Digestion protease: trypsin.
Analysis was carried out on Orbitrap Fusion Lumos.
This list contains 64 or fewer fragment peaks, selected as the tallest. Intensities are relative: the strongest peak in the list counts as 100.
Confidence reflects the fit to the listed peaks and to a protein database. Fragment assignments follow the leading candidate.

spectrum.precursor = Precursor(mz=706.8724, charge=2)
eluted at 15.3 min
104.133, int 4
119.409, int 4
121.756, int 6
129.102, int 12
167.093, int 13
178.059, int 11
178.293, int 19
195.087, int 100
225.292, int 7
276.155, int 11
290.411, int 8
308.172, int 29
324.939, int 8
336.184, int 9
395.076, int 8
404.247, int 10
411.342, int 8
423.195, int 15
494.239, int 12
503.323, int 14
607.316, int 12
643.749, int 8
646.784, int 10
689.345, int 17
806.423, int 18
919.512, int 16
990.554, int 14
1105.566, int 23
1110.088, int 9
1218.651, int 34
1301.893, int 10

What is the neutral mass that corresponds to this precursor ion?
It comes to 1411.730 Da, via (m/z − 1.00728) × 2.

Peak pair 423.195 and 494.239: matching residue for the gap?
The spacing of 71.044 matches alanine (A), whose residue mass is 71.037.

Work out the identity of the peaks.
mz,ion
276.155,y2 +EK
404.247,y3 +K
503.323,y4 +V
806.423,y7 +TSD
919.512,y8 +L
990.554,y9 +A
1105.566,y10 +D
1218.651,y11 +L
195.087,b2 +GH
308.172,b3 +L
423.195,b4 +D
494.239,b5 +A
607.316,b6 +L
129.102,y1-H2O
167.093,a2

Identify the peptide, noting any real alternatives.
{"GHLDALTSDVKEK": 0.99}

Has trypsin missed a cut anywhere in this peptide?
1: after K11.

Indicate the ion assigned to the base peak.
m/z 195.087 corresponds to b2, i.e. the first 2 residues (GH), charge 1+.

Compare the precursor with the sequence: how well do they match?
Taking 706.8726 as the calculated m/z, the error equals -0.3 ppm.